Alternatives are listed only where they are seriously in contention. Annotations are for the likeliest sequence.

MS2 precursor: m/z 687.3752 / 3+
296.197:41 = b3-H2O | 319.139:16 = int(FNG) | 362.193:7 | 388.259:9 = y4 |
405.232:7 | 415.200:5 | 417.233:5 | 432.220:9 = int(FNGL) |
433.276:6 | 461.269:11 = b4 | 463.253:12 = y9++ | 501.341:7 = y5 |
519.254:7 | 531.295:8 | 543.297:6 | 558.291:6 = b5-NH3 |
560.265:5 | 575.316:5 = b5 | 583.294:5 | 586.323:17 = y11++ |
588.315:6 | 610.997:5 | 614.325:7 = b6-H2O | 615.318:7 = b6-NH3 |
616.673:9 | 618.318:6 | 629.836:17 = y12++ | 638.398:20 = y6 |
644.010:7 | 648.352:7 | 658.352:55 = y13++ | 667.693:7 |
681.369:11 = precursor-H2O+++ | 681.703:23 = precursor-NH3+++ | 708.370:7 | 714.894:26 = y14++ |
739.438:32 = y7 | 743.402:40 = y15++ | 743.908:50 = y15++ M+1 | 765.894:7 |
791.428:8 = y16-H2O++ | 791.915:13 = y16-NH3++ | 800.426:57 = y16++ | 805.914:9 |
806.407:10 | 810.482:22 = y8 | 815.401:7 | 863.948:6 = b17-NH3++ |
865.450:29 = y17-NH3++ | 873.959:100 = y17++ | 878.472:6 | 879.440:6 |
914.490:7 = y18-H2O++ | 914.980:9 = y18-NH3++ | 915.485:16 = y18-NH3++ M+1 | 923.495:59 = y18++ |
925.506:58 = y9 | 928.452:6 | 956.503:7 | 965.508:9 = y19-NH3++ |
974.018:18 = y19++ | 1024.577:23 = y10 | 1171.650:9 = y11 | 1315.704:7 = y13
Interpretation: ITVFNGLGSFVDATHIAVAK
Posterior probability: 0.99
Elemental formula: C95H150N24O27
Calculated monoisotopic mass: 2059.1102 Da
Mass error: -3.1 ppm
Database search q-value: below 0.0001
Precursor neutral mass: 2059.104 Da

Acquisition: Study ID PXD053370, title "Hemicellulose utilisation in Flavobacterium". Sample origin: Flavobacterium sp. F52. The sample: strain: DSM2064 (UW101); material: whole cells; medium: minimal A medium with xyloglucan. Digestion: trypsin. The spectra were recorded on Orbitrap Fusion.